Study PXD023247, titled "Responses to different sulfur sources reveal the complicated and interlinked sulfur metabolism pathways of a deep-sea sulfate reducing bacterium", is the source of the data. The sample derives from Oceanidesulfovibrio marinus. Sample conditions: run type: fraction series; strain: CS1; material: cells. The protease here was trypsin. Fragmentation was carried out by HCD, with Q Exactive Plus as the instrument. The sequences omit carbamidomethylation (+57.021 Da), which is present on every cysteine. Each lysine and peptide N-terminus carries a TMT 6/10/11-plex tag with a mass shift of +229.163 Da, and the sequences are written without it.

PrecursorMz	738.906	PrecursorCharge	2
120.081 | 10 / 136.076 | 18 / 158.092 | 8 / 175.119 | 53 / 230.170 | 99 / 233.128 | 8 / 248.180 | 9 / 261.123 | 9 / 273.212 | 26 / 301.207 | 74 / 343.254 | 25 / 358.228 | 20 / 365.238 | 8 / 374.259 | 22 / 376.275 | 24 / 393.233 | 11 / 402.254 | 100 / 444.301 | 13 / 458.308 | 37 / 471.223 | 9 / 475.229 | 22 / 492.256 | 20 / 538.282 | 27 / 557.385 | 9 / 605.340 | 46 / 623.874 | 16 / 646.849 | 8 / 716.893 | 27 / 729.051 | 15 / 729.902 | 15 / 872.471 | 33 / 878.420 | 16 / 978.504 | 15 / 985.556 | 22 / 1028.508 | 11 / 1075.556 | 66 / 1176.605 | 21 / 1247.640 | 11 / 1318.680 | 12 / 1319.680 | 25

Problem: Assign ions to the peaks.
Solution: y1 +R (175.119) | y4 +PYG (492.256) | y5 +L (605.340) | y8 +PFE (978.504) | y9 +P (1075.556) | y9^2 (538.282) | y10 +T (1176.605) | b1 +A (301.207) | b2 +T (402.254) | b6 (872.471) | b7 +L (985.556) | y1-NH3 (158.092) | y4-NH3 (475.229) | a1 (273.212) | a2 (374.259) | prec-H2O^2 (729.902) | internal-PY-CO (233.128) | internal-PY (261.123) | internal-PPFE (471.223) | F immonium (120.081) | Y immonium (136.076) | cleaved tag (230.170)

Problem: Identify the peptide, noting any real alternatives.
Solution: ATPPFELPYGR
Certainty: 99%

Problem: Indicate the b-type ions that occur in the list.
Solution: b1, b2, b6 and b7.

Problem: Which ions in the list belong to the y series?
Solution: y1, y4, y5, y8, y9 and y10.

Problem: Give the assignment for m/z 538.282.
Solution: The identity of the m/z 538.282 peak is y9^2: the last 9 residues (PPFELPYGR), charge 2+.

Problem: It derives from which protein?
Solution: Glycosyl transferase (DQK91_06405, A0A6P1ZM69), residues 485 to 495 (shared; other genes: 1).